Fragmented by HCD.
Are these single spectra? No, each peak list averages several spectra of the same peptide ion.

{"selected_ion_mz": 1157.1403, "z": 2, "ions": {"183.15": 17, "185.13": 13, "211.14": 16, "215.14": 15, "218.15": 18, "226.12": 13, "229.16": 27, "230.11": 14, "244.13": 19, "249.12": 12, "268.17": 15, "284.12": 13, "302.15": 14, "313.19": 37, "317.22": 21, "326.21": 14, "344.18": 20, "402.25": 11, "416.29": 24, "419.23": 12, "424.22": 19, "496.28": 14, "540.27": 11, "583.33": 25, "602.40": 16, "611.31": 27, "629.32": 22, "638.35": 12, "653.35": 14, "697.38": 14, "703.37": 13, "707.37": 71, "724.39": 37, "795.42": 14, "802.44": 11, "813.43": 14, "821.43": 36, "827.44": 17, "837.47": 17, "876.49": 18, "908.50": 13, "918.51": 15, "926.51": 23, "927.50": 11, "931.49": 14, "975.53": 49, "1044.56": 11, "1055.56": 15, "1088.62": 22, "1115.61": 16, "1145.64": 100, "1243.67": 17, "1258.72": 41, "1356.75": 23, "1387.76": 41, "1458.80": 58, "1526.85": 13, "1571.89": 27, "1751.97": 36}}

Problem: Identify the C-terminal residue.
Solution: Lysine [K].

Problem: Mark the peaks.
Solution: 1145.64 is y12, 1458.80 is y15, 975.53 is y10, 1258.72 is y13, 1387.76 is y14, 724.39 is b7-H2O, 611.31 is b6-H2O, 1571.89 is y16, 416.29 is y4, 629.32 is b6, 1088.62 is y11, 317.22 is y3, 218.15 is y2, 837.47 is b8-H2O, 215.14 is internal TL, 918.51 is y9, 268.17 is b3-H2O, 1055.56 is b10, 496.28 is b5-H2O, 185.13 is b2

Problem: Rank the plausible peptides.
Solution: LATLDDLLAEIGLGNAMSVVVAK (confidence 0.99)

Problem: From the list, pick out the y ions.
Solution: y2, y3, y4, y9, y10, y11, y12, y13, y14, y15 and y16.

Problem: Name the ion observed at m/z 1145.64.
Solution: The signal at m/z 1145.64 is annotated y12: the last 12 residues (GLGNAMSVVVAK), charge 1+.